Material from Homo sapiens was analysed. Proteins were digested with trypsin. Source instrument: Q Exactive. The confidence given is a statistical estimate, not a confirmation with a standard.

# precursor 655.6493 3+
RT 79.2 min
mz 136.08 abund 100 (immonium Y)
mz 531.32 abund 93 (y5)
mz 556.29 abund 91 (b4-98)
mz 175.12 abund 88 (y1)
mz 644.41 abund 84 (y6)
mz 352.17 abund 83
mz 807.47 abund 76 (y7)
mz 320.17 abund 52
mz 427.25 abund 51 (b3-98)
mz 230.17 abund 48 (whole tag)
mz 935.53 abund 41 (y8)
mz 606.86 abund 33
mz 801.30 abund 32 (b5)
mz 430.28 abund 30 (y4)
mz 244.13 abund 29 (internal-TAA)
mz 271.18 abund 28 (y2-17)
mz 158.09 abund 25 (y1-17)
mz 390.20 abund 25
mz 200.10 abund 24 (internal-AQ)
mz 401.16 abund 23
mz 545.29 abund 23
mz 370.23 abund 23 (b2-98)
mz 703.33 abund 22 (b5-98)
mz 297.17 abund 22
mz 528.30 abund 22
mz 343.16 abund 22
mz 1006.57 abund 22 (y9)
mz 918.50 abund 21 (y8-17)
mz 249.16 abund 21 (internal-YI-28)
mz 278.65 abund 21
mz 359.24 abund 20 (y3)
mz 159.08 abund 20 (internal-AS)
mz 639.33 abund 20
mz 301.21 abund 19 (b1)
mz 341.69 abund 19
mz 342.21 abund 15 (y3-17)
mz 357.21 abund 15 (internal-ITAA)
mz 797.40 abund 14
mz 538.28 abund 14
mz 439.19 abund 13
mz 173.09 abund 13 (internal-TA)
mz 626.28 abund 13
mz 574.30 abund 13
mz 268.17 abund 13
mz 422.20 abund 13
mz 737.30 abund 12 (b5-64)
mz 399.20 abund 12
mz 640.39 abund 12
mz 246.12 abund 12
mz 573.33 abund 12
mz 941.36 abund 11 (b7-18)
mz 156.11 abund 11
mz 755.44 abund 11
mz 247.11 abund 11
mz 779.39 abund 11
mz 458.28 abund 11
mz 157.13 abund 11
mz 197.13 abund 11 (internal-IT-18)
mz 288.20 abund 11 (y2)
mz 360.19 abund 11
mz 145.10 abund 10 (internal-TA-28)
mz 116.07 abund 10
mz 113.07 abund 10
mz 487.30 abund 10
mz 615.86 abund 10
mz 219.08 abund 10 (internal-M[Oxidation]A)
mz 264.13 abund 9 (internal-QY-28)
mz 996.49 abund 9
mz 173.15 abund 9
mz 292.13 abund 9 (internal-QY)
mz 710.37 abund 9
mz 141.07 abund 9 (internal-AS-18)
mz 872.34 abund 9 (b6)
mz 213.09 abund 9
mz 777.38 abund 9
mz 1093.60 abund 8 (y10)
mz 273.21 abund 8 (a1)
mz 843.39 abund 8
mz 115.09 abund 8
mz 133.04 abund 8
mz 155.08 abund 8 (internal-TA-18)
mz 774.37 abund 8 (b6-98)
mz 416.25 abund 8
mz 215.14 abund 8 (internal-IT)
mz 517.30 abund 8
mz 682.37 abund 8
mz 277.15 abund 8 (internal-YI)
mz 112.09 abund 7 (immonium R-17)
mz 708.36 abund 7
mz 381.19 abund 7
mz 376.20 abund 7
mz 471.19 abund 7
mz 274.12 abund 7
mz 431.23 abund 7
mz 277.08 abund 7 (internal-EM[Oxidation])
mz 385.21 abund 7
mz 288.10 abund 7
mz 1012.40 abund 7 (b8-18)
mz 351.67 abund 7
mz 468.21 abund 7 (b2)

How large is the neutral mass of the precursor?
Taking the proton mass 1.00728 off the m/z and then multiplying by 3 gives 1963.926 Da.

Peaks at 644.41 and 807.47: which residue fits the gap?
It works out to 163.06, which fits tyrosine (Y) (residue mass 163.06).

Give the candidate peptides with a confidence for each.
[TMT6plex]-AS[Phospho]GEM[Oxidation]ASAQYITAALR (0.99)

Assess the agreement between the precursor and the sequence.
Using the theoretical m/z of 655.6499, one obtains an error of -0.8 ppm.

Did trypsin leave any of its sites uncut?
The peptide contains none.

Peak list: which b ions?
b1, b2, b5 and b6.